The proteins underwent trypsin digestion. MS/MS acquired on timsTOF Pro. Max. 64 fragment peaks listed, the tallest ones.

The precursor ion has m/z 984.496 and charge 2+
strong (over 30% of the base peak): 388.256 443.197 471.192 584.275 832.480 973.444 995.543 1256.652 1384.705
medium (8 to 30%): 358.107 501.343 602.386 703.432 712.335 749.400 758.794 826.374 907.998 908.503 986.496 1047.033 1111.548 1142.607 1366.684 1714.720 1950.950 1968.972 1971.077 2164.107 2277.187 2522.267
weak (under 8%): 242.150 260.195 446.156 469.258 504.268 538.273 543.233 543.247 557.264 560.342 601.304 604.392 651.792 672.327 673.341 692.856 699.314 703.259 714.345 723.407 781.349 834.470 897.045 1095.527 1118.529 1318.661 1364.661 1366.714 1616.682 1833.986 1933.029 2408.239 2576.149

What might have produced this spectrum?
1) (-17.03)-QMDLLQNFYETTLGALK (prob. 99%)

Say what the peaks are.
260.20: y2, 388.26: y4, 501.34: y5, 602.39: y6, 703.43: y7, 832.48: y8, 995.54: y9, 1142.61: y10, 1256.65: y11, 1384.71: y12, 692.86: y12(2+), 749.40: y13(2+), 358.11: b3, 471.19: b4, 584.28: b5, 712.34: b6, 826.37: b7, 973.44: b8, 1366.71: y12-H2O, 443.20: a4, 242.15: LQ internal

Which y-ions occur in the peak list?
y2, y4, y5, y6, y7, y8, y9, y10, y11, y12 and y13.

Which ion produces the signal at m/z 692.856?
m/z 692.856, ion y12(2+), the last 12 residues (QNFYETTLGALK), charge 2+.

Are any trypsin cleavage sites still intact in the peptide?
No, none.